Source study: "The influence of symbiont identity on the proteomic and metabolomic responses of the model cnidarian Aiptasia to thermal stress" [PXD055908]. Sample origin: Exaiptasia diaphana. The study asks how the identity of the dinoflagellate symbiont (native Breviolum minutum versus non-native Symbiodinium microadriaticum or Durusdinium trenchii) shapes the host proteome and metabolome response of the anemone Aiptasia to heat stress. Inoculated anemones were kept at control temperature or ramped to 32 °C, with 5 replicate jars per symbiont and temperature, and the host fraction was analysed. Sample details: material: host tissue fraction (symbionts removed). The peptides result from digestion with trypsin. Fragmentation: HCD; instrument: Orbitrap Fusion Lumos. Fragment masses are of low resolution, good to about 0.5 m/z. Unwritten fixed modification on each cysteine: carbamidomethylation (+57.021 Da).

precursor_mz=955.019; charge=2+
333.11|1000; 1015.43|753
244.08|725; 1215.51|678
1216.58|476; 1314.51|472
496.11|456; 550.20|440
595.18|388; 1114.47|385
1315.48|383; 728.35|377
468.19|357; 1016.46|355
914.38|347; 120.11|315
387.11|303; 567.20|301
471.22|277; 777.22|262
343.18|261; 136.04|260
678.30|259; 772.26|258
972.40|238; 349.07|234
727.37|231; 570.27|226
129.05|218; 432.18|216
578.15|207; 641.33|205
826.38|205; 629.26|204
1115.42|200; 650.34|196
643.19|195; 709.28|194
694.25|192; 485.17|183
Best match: FGQYVVTVTWSAVQVPK (confidence 99%)
Formula: C91H137N21O24
Theoretical neutral mass: 1908.0145 Da
Matched intensity: 70%
Backbone bonds with an ion: 13 of 16
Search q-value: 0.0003
Residues the ladder does not order: F1-Q3, P16-K17
Interpreted peaks:
m/z 129.05: y(1)-H2O+
m/z 136.04: imm Y
m/z 244.08: y(2)+
m/z 333.11: b(3)+
m/z 343.18: y(3)+
m/z 471.22: y(4)+
m/z 496.11: b(4)+
m/z 567.20: a(5)+
m/z 570.27: y(5)+
m/z 578.15: b(5)-NH3+
m/z 595.18: b(5)+
m/z 641.33: y(6)+
m/z 694.25: b(6)+
m/z 728.35: y(7)+
m/z 777.22: b(7)-H2O+
m/z 914.38: y(8)+
m/z 1015.43: y(9)+
m/z 1016.46: y(9)+ 13C
m/z 1114.47: y(10)+
m/z 1115.42: y(10)+ 13C
m/z 1215.51: y(11)+
m/z 1216.58: y(11)+ 13C
m/z 1314.51: y(12)+
m/z 1315.48: y(12)+ 13C